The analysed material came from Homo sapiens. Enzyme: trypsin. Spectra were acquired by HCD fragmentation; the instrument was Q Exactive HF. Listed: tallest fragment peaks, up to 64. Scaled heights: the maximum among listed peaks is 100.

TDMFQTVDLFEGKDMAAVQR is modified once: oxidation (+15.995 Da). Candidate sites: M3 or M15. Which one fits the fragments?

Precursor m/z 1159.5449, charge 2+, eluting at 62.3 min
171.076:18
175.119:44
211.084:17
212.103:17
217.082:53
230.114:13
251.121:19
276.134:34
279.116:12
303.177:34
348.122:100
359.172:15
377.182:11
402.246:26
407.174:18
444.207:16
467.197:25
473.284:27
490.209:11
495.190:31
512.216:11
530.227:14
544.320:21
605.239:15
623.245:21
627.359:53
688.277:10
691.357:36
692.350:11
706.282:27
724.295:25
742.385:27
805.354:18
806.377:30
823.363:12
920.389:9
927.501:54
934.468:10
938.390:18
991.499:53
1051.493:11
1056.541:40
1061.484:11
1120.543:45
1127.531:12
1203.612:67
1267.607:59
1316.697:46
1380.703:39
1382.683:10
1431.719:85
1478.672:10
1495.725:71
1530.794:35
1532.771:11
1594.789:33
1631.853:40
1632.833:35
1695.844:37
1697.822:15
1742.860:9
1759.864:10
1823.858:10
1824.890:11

Modification site M15, peptide TDMFQTVDLFEGKDM[Oxidation]AAVQR. Take b3 at 348.122, y11 at 1267.607 and y13 at 1495.725: this evidence fits M15 and not M3.

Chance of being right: 0.99
Fragment annotation:
348.122 → b3
1431.719 → y13-CH4SO
1495.725 → y13
1203.612 → y11-CH4SO
1267.607 → y11
927.501 → y9-CH4SO
217.082 → b2
991.499 → y9
627.359 → y6-CH4SO
1316.697 → y12-CH4SO
1120.543 → y10
175.119 → y1
1056.541 → y10-CH4SO
1380.703 → y12
1695.844 → y15
691.357 → y6
1530.794 → y14-CH4SO
276.134 → int. FQ
303.177 → y2
1594.789 → y14
495.190 → b4
806.377 → y7
706.282 → b6-H2O
742.385 → y7-CH4SO
473.284 → y4
402.246 → y3
467.197 → a4
724.295 → b6
623.245 → b5
544.320 → y5
251.121 → int. MF-CO
407.174 → int. MFQ
938.390 → b8
805.354 → b7-H2O
212.103 → int. QT-H2O
444.207 → int. QTVD
359.172 → int. FQT-H2O
605.239 → b5-H2O
230.114 → int. QT
279.116 → int. MF
823.363 → b7
377.182 → int. FQT
934.468 → y8
920.389 → b8-H2O